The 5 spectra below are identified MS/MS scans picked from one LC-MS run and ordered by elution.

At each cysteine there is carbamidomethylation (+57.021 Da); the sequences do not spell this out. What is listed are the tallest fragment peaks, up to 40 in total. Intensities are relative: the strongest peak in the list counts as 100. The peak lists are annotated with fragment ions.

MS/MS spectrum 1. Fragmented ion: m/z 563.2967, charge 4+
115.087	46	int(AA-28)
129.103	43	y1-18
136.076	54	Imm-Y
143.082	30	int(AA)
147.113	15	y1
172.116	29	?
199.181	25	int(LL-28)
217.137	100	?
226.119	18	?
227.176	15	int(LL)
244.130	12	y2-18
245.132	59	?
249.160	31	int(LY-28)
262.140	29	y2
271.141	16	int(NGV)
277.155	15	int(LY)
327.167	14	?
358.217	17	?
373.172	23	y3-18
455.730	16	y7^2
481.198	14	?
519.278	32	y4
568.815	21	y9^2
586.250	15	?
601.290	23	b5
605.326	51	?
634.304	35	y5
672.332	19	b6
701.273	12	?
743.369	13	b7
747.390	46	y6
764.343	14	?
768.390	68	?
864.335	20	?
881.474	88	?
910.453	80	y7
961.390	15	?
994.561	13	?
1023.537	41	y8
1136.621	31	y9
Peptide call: DVTREAATNGVLLYLDKEDK, probability 0.99
Mods: none; Elemental formula: C97H160N26O35; Error: +1.7 ppm; Taxon: Homo sapiens

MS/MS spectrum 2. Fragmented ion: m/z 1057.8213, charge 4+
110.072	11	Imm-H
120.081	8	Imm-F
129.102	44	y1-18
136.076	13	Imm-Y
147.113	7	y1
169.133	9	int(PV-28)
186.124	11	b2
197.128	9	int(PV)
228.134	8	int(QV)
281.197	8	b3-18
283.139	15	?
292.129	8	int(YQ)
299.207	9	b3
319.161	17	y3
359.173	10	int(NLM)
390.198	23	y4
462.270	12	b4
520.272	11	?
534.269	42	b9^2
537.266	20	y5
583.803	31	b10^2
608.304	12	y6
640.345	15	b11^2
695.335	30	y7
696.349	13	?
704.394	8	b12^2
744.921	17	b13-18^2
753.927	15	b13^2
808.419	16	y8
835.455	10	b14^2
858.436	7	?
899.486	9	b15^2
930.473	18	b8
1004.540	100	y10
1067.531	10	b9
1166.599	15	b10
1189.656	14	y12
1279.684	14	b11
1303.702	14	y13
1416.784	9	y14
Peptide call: KGIYSFSFHVIKVYQSQTIQVNLMLNGKPVISAFAGDK, probability 0.99
Mods: none; Elemental formula: C196H307N49O53S; Error: +0.2 ppm; Taxon: Homo sapiens

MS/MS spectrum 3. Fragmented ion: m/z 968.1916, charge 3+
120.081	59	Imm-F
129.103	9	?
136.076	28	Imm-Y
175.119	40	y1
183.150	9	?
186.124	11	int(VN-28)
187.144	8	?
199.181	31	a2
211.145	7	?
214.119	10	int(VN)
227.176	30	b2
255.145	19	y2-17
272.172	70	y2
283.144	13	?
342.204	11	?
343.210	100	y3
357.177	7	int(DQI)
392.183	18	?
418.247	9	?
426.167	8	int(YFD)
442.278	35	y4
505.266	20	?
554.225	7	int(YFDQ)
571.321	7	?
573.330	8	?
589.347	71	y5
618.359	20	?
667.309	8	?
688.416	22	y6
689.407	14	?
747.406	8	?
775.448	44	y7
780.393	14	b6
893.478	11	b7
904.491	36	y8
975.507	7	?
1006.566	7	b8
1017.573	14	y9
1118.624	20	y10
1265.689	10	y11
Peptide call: IIYFDQILVNVGNFFTLESVFVAPR via the M+1 peak, probability 0.90
Mods: none; Elemental formula: C140H209N31O36; Taxon: Homo sapiens

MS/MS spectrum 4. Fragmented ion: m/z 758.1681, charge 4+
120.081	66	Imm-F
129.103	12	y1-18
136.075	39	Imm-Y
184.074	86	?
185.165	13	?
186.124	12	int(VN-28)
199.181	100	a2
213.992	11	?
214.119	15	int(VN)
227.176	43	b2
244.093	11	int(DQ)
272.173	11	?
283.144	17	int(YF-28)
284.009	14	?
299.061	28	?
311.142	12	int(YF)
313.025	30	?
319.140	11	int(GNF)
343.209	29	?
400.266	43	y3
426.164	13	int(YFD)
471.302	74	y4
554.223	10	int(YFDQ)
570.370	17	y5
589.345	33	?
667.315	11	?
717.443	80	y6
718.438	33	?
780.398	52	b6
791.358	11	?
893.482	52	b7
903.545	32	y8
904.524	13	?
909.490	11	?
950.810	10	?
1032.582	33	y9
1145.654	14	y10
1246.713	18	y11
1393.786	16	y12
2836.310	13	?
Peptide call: IIYFDQILVNVGNFFTLESVFVAPRK, probability 0.90
Mods: none; Elemental formula: C146H221N33O37; Error: +0.2 ppm; Taxon: Homo sapiens

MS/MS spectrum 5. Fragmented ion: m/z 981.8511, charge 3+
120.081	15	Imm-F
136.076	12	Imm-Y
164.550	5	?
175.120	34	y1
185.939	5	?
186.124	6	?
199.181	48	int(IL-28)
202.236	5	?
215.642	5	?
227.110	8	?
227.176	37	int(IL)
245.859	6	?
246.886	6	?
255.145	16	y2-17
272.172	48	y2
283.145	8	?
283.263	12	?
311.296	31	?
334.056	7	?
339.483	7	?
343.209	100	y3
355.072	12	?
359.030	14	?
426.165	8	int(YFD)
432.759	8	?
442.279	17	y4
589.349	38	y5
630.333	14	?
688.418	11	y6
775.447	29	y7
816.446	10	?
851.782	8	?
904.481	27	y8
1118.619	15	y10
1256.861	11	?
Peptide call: (+42.01)-IIYFDQILVNVGNFFTLESVFVAPR, probability 0.90
Mods: acetylation on the N-terminus; Elemental formula: C142H211N31O37; Error: -9.1 ppm; Taxon: Homo sapiens

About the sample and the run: Derived from Homo sapiens. Digestion of the proteins employed trypsin. For these spectra the fragmentation method was HCD.